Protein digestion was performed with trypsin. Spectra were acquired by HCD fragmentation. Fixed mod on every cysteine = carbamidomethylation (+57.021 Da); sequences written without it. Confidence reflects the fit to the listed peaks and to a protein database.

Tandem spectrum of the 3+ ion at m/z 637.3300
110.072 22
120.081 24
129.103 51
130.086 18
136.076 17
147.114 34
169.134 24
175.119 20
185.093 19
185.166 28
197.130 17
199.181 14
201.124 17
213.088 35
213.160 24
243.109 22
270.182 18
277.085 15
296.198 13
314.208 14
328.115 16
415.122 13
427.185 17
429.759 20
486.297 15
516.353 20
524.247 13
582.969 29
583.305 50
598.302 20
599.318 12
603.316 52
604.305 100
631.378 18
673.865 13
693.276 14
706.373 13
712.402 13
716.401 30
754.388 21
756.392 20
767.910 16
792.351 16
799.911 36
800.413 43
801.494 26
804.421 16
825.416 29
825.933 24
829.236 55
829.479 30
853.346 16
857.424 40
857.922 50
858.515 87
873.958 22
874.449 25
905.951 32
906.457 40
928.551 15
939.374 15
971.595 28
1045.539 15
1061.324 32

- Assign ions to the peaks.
  y1-18 129.10, y1-17 130.09, imm Y 136.08, y1 147.11, a2 169.13, b2 197.13, y8(2+) 429.76, y9(2+) 486.30, y4 516.35, y16(3+) 604.31, y5 631.38, internal PDSTYE 693.28, y13(2+) 756.39, y14-64(2+) 767.91, b7 792.35, y14(2+) 799.91, y14(2+)+i 800.41, y7 801.49, y15(2+) 857.42, y15(2+)+i 857.92, y8 858.52, y16-64(2+) 873.96, y16(2+) 905.95, y16(2+)+i 906.46, b8 939.37, y9 971.60

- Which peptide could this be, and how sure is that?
  - VPDSTYEM[Oxidation]IGGLDKQIK, probability 99%